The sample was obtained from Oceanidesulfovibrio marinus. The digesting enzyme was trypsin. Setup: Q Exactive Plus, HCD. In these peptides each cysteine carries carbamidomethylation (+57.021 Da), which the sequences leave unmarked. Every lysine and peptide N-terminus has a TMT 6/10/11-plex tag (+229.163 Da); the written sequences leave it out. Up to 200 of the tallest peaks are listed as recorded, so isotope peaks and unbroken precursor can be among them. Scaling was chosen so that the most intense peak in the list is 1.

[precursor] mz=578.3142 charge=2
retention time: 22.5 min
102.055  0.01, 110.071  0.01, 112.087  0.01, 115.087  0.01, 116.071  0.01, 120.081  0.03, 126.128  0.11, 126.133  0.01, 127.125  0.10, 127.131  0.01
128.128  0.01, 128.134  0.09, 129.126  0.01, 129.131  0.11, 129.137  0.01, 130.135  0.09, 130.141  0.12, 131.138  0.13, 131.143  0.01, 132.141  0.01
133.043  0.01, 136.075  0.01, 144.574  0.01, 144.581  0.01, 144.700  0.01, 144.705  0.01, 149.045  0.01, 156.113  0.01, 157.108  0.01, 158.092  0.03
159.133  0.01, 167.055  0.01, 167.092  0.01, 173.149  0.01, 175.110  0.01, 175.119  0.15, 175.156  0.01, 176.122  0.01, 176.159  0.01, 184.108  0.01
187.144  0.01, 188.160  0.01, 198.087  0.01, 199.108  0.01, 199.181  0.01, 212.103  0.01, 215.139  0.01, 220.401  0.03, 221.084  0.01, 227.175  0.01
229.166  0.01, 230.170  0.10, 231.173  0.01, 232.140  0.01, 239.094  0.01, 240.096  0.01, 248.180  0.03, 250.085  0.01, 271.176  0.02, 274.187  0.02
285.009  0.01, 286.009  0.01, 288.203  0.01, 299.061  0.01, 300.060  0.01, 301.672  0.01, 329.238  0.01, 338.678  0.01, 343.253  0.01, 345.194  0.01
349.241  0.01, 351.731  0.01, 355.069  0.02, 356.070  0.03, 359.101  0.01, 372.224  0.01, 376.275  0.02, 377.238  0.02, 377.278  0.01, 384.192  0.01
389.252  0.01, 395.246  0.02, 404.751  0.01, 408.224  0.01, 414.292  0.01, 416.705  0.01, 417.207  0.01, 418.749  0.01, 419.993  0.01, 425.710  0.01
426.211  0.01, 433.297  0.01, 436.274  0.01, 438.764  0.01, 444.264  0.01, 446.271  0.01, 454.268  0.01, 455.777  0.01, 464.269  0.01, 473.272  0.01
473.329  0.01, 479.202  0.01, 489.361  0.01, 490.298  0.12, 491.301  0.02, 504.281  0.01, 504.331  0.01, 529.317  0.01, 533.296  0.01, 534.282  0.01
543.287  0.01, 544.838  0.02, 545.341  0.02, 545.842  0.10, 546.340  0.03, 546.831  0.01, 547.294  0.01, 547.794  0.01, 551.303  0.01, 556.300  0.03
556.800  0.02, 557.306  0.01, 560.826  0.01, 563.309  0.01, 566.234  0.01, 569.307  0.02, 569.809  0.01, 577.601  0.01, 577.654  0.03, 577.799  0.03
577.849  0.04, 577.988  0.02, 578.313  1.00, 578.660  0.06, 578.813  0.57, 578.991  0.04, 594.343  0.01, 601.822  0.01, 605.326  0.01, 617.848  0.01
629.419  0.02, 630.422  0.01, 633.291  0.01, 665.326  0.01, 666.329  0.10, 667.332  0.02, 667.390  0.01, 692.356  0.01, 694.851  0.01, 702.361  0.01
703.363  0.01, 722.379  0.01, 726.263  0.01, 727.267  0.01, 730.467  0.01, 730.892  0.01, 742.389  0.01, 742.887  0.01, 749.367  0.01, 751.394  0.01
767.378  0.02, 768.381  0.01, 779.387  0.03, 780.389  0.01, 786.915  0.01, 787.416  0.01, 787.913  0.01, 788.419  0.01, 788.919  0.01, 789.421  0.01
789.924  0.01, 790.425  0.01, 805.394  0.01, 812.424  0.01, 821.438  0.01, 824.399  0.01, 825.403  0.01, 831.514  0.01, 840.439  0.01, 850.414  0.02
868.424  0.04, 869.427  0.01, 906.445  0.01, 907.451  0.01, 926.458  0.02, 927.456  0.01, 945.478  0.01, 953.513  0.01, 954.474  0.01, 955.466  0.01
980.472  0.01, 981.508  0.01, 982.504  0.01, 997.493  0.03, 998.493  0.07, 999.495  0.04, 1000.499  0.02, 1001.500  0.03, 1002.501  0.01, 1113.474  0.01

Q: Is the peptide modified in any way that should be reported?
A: No, there is none to report.

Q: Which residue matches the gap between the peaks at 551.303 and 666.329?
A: Between the peaks lies a gap of 115.026, matching aspartate (D), for which the residue mass is 115.027.

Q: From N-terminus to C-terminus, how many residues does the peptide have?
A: Residues: 8.

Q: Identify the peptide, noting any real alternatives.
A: {"FSSDTTLR": "99%"}

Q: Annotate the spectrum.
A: imm R-NH3 = 112.087, imm F = 120.081, reporter ion = 126.128, reporter ion = 126.133, reporter ion = 127.125, reporter ion = 127.131, reporter ion = 128.128, reporter ion = 128.134, reporter ion = 129.126, reporter ion = 129.131, reporter ion = 129.137, reporter ion = 130.135, reporter ion = 130.141, reporter ion = 131.138, reporter ion = 131.143, reporter ion+i = 132.141, y1-H2O = 157.108, y1-NH3 = 158.092, y1 = 175.119, y1+i = 176.122, intact tag = 230.170, intact tag+i = 231.173, y2-NH3 = 271.176, y2 = 288.203, a1 = 349.241, y3-NH3 = 372.224, b1 = 377.238, y3 = 389.252, a2 = 436.274, b2 = 464.269, y4-NH3 = 473.272, y4 = 490.298, y4+i = 491.301, b3-H2O = 533.296, b3 = 551.303, p-H2O²⁺ = 569.307, p-H2O²⁺+i = 569.809, p²⁺ = 578.313, p²⁺+i = 578.813, y5 = 605.326, b4 = 666.329, b4+i = 667.332, y6 = 692.356, b5-H2O = 749.367, b5 = 767.378, b5+i = 768.381, y7 = 779.387, y7+i = 780.389, b6-H2O = 850.414, b6 = 868.424, b6+i = 869.427, a7 = 953.513, b7 = 981.508, b7+i = 982.504

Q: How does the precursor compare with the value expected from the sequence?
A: The expected m/z is 578.3140, making the error +0.3 ppm.

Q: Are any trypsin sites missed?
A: There are none.